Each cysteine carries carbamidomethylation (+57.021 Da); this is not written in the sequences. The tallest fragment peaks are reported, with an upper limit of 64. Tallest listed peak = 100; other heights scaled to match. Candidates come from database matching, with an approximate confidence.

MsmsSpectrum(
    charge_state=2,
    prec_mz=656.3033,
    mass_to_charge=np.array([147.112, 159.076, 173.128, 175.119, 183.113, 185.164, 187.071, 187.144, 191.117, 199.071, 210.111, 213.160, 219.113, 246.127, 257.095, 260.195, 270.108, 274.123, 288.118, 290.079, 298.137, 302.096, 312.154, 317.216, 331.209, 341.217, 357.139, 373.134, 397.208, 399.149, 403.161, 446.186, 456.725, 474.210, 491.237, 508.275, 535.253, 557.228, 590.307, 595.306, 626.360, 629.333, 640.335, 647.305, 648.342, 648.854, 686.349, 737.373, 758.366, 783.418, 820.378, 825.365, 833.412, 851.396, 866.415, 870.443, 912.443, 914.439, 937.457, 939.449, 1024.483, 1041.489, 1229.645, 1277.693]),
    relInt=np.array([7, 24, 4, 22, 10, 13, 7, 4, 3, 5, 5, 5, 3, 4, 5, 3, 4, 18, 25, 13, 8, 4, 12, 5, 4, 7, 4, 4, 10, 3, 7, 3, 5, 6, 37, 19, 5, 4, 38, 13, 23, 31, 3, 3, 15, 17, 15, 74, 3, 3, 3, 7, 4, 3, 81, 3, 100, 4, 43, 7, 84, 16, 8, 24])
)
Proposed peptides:
1. TGESAEFVCK(+27.99)R (90%)
Elemental formula: C54H86N16O20S; Precursor mass error: -0.3 ppm; Intensity explained: 48%; Backbone bonds with an ion: 9 of 10; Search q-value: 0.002; From protein: Complement factor H-related protein 1 (CFHR1, Q03591); Protein positions: 292-302; Taxon: Homo sapiens
Fragment ions: y1 +R = 175.119, y2 +K(+27.99) = 331.209, y3 +C = 491.237, y4 +V = 590.307, y5 +F = 737.373, y6 +E = 866.415, y7 +A = 937.457, y8 +S = 1024.483, b2 +TG = 159.076, b3 +E = 288.118, b5 +SA = 446.186, y3-NH3 = 474.210, b3-H2O = 270.108, b4-H2O = 357.139, int. GE = 187.071

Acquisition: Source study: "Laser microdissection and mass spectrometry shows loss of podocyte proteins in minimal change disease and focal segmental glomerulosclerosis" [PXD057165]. The sample derives from Homo sapiens. Sample conditions: material: kidney glomeruli (laser-microdissected, FFPE biopsy); clinical group: membranous nephropathy. Protease: trypsin. The measurements were made on Q Exactive.